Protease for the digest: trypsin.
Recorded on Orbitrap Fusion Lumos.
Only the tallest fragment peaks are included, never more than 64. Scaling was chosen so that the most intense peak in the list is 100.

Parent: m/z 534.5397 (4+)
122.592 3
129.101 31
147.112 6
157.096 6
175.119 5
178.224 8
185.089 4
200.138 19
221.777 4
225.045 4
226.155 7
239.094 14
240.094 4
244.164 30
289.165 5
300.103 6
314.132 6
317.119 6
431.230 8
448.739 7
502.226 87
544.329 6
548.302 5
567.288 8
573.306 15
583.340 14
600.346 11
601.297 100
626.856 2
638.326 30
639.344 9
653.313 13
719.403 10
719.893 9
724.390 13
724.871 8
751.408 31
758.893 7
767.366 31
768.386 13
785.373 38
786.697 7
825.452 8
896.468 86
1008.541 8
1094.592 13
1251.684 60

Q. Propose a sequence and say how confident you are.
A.
  DRTEVPSVGVAKPSEPELPK [secure, 99%]

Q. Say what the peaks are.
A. 147.112 -> y1+, 244.164 -> y2+, 583.340 -> y5+, 896.468 -> y8+, 448.739 -> y8++, 548.302 -> y10++, 1251.684 -> y12+, 719.403 -> y14++, 502.226 -> b4+, 601.297 -> b5+, 785.373 -> b7+, 129.101 -> y1-H2O+, 226.155 -> y2-H2O+, 767.366 -> b7-H2O+, 768.386 -> b15-NH3++, 157.096 -> internal VG, 185.089 -> internal PS, 200.138 -> internal AK, 314.132 -> internal PSE, 653.313 -> internal PSEPEL